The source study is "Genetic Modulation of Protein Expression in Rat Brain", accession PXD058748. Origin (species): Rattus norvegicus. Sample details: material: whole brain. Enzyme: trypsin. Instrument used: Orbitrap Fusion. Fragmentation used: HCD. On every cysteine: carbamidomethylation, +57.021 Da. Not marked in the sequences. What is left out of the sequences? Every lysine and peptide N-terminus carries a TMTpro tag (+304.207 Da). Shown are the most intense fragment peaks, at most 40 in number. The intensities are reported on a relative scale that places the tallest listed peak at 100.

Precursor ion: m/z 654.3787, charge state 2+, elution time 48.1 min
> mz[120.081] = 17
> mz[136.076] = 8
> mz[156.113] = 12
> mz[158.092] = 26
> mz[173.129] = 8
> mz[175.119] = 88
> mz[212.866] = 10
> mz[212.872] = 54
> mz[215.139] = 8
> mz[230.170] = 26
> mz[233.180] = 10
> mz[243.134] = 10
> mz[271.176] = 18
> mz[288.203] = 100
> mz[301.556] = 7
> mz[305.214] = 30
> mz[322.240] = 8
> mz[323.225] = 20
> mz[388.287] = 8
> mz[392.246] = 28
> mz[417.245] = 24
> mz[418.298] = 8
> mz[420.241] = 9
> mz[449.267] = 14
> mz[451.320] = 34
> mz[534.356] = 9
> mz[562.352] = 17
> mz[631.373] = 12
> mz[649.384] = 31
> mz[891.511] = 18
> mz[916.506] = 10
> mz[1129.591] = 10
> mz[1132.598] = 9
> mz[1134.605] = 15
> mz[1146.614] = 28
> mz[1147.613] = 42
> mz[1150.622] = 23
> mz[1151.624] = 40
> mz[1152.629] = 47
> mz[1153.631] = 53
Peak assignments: 175.119 (y1+), 288.203 (y2+), 417.245 (y3+), 916.506 (y8+), 392.246 (b1+), 449.267 (b2+), 562.352 (b3+), 649.384 (b4+), 891.511 (b6+), 158.092 (y1-NH3+), 271.176 (y2-NH3+), 631.373 (b4-H2O+), 534.356 (a3+), 215.139 (int. LE-CO), 243.134 (int. LE), 305.214 (cleaved tag)
Putative IDs: {"SGLSLEELR": 0.99}
Mods: only the fixed ones
Theoretical neutral mass: 1306.7417 Da
Error: +0.9 ppm
Bond coverage: 7 of 8
Neutral mass: 1306.743 Da